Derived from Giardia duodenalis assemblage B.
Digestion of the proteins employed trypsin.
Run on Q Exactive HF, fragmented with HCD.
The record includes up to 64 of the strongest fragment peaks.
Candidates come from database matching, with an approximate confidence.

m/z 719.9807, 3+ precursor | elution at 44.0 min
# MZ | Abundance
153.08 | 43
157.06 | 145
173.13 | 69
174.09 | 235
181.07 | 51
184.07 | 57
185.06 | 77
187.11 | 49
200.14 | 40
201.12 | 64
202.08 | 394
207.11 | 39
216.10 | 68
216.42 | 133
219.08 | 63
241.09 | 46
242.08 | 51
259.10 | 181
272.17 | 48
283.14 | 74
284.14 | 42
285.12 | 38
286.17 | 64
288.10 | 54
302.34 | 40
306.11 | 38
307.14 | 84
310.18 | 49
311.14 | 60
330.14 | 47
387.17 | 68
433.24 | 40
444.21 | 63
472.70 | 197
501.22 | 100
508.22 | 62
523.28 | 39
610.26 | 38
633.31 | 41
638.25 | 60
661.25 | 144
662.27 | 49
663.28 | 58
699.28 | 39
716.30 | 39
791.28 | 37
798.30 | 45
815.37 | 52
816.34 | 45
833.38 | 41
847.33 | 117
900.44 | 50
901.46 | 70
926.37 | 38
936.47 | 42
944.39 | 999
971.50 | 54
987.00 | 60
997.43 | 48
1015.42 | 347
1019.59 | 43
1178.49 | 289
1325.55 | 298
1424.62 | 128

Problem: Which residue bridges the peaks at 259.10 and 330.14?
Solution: They sit 71.04 apart, and that matches alanine (A) (residue mass 71.04).

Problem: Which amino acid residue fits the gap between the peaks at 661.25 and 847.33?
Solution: gap=186.08; residue=tryptophan (W); residue mass=186.08

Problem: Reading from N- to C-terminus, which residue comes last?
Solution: Residue: lysine (K).

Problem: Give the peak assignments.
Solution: 307.14 -> y2, 501.22 -> y4, 661.25 -> y5, 847.33 -> y6, 944.39 -> y7, 472.70 -> y7^2+, 1015.42 -> y8, 508.22 -> y8^2+, 1178.49 -> y9, 1325.55 -> y10, 663.28 -> y10^2+, 1424.62 -> y11, 202.08 -> b2, 259.10 -> b3, 330.14 -> b4, 833.38 -> b9, 184.07 -> b2-H2O, 185.06 -> b2-NH3, 241.09 -> b3-H2O, 242.08 -> b3-NH3, 716.30 -> b8-H2O, 815.37 -> b9-H2O, 174.09 -> a2, 187.11 -> SV internal, 216.10 -> SGA internal, 219.08 -> SM internal, 283.14 -> FY-CO internal, 284.14 -> PW internal, 286.17 -> SVV internal, 288.10 -> SMS-H2O internal, 306.11 -> SMS internal, 311.14 -> FY internal, 433.24 -> SVVF internal, 638.25 -> PWC(cam)GH internal

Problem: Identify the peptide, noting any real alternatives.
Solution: {"NSGASMSVVFYAPWC(cam)GHC(cam)K": "99%"}

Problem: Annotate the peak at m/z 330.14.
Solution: m/z: 330.14 | Ion: b4 | Description: the first 4 residues (NSGA), charge 1+

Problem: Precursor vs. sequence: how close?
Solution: From the calculated m/z, 719.9816, an error of -1.3 ppm follows.

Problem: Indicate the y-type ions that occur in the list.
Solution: y2, y4, y5, y6, y7, y8, y9, y10 and y11.